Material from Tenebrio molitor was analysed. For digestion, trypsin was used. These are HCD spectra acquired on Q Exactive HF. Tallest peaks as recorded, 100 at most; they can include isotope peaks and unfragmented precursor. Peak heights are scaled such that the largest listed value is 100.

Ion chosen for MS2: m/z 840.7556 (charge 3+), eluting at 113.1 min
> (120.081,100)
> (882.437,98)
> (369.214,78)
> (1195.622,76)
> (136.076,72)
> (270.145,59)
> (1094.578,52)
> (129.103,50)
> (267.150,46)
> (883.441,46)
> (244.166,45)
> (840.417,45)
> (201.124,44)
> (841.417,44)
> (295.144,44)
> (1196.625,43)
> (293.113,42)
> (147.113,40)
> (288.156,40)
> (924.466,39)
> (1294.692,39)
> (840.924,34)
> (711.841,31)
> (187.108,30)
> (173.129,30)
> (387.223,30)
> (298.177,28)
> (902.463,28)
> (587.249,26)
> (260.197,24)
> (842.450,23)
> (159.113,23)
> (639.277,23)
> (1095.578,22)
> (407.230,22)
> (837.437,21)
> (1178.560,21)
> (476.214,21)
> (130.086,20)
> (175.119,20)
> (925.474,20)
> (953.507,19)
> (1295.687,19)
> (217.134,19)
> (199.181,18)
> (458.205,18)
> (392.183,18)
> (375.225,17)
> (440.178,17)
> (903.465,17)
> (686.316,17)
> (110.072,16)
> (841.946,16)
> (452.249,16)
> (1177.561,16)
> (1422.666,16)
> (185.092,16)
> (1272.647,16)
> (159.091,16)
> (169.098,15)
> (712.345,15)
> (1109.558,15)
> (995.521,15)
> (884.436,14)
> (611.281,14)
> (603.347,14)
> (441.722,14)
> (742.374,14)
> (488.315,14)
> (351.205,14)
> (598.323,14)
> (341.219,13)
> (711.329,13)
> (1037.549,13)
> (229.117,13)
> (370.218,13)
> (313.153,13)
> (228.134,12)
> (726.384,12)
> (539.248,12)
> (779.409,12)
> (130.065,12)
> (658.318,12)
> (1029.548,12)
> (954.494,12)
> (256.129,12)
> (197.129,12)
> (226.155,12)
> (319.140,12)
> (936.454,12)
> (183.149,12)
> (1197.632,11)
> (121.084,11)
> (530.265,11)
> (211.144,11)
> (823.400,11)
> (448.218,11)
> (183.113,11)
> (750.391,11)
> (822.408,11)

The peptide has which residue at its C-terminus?
Residue: lysine (K).

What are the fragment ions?
147.11  y1 +K
244.17  y2 +P
407.23  y3 +Y
882.44  y7
441.72  y7(2+)
995.52  y8 +I
1109.56  y9 +N
295.14  b2 +FF
458.21  b3 +Y
587.25  b4 +E
686.32  b5 +V
129.10  y1-H2O
130.09  y1-NH3
226.16  y2-H2O
267.15  a2
256.13  internal-PAS
313.15  internal-PTN
369.21  internal-PASL
392.18  internal-YEV
476.21  internal-PTNY
539.25  internal-FYEV
598.32  internal-PASLTQ
639.28  internal-PTNYY
120.08  immonium F
136.08  immonium Y
121.08  immonium F M+1
370.22  internal-PASL M+1
883.44  y7 M+1

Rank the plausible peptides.
FFYEVPASLTQQNIPTNYYPK
Confidence: firm, 99%
Other contenders: none